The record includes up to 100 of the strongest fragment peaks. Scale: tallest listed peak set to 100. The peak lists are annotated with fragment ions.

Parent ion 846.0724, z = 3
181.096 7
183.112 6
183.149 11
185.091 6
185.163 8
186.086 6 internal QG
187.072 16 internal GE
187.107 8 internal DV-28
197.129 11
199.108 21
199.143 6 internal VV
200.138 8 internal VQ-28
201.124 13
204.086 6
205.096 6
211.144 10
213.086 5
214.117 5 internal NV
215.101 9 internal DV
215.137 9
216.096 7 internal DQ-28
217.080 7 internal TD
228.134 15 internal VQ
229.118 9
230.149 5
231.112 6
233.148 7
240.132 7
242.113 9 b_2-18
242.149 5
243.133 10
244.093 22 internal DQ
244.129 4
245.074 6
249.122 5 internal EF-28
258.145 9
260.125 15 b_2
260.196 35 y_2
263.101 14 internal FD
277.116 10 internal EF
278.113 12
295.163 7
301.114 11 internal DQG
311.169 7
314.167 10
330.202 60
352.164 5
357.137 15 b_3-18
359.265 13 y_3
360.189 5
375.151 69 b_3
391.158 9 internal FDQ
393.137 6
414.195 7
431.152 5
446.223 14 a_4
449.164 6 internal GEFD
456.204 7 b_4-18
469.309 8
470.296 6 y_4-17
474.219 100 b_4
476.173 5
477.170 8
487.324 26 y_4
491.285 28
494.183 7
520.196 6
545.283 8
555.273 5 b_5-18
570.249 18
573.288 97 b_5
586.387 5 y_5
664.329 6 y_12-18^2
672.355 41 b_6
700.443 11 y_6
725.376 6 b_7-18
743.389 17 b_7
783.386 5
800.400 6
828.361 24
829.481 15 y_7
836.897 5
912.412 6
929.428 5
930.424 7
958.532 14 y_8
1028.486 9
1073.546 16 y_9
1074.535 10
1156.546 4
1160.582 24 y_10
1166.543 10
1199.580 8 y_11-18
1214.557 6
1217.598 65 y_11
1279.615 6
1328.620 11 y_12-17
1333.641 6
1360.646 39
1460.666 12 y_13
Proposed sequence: [Carbamidomethyl]-TTDVVVAGEFDQGSDEENVQVLK (75%); another sequence or form (25%)
Observed mass: 2535.195 Da

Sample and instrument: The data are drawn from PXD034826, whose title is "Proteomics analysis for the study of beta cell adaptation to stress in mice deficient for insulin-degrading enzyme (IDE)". Organism of origin: Mus musculus. Recorded for this sample: strain: NOD; material: pancreatic islets. The proteins had been digested by trypsin. Spectra were acquired on timsTOF. The peak lists were processed by MaxQuant, which moves fragments of known charge to their 1+ m/z.